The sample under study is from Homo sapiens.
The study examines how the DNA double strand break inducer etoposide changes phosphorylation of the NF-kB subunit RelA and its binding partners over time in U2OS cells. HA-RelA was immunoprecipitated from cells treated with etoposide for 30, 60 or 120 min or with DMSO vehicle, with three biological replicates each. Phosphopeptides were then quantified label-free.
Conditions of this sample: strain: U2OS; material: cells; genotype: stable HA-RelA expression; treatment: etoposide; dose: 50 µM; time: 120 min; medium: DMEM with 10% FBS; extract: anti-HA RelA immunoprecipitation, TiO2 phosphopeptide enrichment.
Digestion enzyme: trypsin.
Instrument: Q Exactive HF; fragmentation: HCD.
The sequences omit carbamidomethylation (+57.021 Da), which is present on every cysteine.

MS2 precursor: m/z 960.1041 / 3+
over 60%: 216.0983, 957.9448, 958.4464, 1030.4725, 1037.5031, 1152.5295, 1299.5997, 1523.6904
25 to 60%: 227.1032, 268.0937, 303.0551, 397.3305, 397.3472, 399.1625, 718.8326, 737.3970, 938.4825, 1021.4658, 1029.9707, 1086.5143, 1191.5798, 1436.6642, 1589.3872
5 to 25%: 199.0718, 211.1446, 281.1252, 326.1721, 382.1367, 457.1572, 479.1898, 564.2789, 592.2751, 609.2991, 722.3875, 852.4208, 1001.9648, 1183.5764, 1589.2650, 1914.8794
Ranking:
1. SQS(ph)NPILGSPFFSHFDGQDSYAAAVR [0.90]
Modified residues: phosphorylation on S3
Intensity explained: 72%
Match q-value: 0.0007
Species: Homo sapiens
Neutral mass: 2877.290 Da
Peak labels: 1030.47 = y19^2 13C, 1299.60 = y12, 958.45 = y17^2 13C, 1037.50 = y10, 957.94 = y17^2, 1523.69 = y14, 216.10 = b2, 1152.53 = y11, 737.40 = y7, 1086.51 = y20^2, 1029.97 = y19^2, 399.16 = b4-H3PO4, 1436.66 = y13, 718.83 = y13^2, 1191.58 = y22^2, 1021.47 = y19-NH3^2, 1914.88 = y17, 722.39 = b7-H3PO4, 199.07 = b2-NH3, 852.42 = y8, 609.30 = b6-H3PO4, 211.14 = PI internal